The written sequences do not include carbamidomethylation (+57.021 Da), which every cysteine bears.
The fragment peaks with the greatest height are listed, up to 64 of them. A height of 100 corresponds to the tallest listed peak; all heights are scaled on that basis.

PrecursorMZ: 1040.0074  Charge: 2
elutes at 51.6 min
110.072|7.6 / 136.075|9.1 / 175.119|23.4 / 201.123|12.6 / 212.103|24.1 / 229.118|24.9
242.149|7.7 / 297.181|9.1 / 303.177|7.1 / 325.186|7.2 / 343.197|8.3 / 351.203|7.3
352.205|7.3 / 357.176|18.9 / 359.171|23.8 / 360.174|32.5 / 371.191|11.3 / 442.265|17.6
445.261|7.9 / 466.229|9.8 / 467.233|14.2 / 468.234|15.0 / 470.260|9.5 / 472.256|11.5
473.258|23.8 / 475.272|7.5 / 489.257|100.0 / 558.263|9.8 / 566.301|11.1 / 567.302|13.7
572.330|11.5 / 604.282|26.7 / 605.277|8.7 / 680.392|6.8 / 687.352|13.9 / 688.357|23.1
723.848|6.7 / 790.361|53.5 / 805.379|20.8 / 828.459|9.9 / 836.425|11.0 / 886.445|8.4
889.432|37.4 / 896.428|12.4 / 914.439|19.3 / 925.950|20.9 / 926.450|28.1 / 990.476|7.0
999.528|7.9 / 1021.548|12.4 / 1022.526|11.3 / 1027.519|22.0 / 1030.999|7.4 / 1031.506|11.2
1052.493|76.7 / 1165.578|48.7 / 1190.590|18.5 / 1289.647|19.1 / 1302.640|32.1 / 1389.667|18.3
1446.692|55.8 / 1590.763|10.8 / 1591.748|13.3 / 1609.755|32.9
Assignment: VEAGLYGSHLYVWDWQR (99%)
Elemental formula: C98H135N25O26; Calculated monoisotopic mass: 2078.0010 Da; Mass error: -0.4 ppm; Source protein: Methanethiol oxidase (SELENBP1, Q13228); Residues the ladder does not order: A3-G4
Assignments:
110.072|7.6 "imm(H)" / 136.075|9.1 "imm(Y)" / 175.119|23.4 "y1" / 201.123|12.6 "a2" / 212.103|24.1 "?" / 229.118|24.9 "b2"
242.149|7.7 "int AGL" / 297.181|9.1 "?" / 303.177|7.1 "y2" / 325.186|7.2 "?" / 343.197|8.3 "?" / 351.203|7.3 "?"
352.205|7.3 "?" / 357.176|18.9 "b4" / 359.171|23.8 "?" / 360.174|32.5 "?" / 371.191|11.3 "int EAGL" / 442.265|17.6 "a5"
445.261|7.9 "?" / 466.229|9.8 "?" / 467.233|14.2 "?" / 468.234|15.0 "?" / 470.260|9.5 "b5" / 472.256|11.5 "?"
473.258|23.8 "?" / 475.272|7.5 "?" / 489.257|100.0 "y3" / 558.263|9.8 "?" / 566.301|11.1 "?" / 567.302|13.7 "?"
572.330|11.5 "?" / 604.282|26.7 "y4" / 605.277|8.7 "?" / 680.392|6.8 "?" / 687.352|13.9 "?" / 688.357|23.1 "?"
723.848|6.7 "y11^2" / 790.361|53.5 "y5" / 805.379|20.8 "y12^2" / 828.459|9.9 "?" / 836.425|11.0 "?" / 886.445|8.4 "a9"
889.432|37.4 "y6" / 896.428|12.4 "b9-H2O" / 914.439|19.3 "b9" / 925.950|20.9 "y15^2" / 926.450|28.1 "y15^2+i" / 990.476|7.0 "y16^2"
999.528|7.9 "a10" / 1021.548|12.4 "?" / 1022.526|11.3 "?" / 1027.519|22.0 "b10" / 1030.999|7.4 "parent-H2O^2" / 1031.506|11.2 "parent-H2O^2+i"
1052.493|76.7 "y7" / 1165.578|48.7 "y8" / 1190.590|18.5 "b11" / 1289.647|19.1 "b12" / 1302.640|32.1 "y9" / 1389.667|18.3 "y10"
1446.692|55.8 "y11" / 1590.763|10.8 "b14" / 1591.748|13.3 "y12-H2O" / 1609.755|32.9 "y12"

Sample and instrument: This one is from Homo sapiens. The fragments were produced by HCD.